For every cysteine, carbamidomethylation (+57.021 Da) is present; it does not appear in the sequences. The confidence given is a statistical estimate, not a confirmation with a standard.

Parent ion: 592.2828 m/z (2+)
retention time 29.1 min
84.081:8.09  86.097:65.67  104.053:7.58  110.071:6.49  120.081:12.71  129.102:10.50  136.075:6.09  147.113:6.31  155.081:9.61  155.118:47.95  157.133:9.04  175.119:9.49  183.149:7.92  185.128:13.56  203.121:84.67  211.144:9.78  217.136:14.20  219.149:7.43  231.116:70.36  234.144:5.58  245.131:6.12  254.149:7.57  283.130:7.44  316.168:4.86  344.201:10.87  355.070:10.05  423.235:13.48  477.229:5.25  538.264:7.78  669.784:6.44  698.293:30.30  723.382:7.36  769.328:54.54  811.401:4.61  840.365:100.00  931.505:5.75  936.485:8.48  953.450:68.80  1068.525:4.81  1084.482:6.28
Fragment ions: y1 +R = 175.119; y3 +TF = 423.235; y4 +D = 538.264; y5 +C = 698.293; y6 +A = 769.328; y7 +A = 840.365; y8 +I = 953.450; y8(2+) = 477.229; y9 +M = 1084.482; b2 +VM = 231.116; b3 +I = 344.201; a2 = 203.121; internal-IA-28 = 157.133; internal-IA = 185.128; internal-MI-28 = 217.136; internal-MI = 245.131; internal-MIA = 316.168; L/I immonium = 86.097; M immonium = 104.053; F immonium = 120.081
Call: VMIAACDTFR
Assignment confidence: 99%
Modified residues: only the fixed ones
Elemental formula: C50H82N14O15S2
Calculated monoisotopic mass: 1182.5526 Da
Matched intensity: 76%
Bond coverage: 8 of 9
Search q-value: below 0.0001
Neutral mass: 1182.551 Da
Order not shown by the fragments: T8-F9

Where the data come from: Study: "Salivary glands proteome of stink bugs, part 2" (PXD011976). The sample is from Nezara viridula. Proteins were subjected to digestion with trypsin. The measurements were made on Q Exactive Plus.